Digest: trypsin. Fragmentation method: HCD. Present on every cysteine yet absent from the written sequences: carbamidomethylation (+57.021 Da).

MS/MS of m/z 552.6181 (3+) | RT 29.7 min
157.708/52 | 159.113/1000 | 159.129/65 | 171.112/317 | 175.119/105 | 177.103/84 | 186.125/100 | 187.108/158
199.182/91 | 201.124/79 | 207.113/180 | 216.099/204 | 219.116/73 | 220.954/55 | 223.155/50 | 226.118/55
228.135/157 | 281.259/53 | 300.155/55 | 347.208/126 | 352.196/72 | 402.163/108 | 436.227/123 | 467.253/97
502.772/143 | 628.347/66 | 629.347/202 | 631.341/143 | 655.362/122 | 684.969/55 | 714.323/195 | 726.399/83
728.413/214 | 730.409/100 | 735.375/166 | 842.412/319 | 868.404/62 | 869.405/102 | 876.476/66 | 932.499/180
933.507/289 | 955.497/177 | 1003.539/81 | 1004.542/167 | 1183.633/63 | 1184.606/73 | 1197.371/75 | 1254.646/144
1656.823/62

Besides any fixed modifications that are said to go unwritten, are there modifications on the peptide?
No modification to report.

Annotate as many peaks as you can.
175.12: y(1) +R; 436.23: y(3) +NF; 714.32: y(5) +YD; 842.41: y(6) +K; 955.50: y(7) +I; 1183.63: y(9) +DL; 1254.65: y(10) +A; 735.38: y(12)++ +SQ; 187.11: b(2) +SV; 159.11: a(2); 300.16: internal ADL; 402.16: internal SQAD

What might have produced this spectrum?
SVSQADLIKYDNFR
How sure: 99%
Next best: none close
Probable second peptide in the scan: VAGFVTHLMK, 2+, precursor 551.81. Ions: 171.11: b(2); 228.14: b(3); 629.35: y(5); 728.41: y(6); 932.50: y(8); 1003.54: y(9)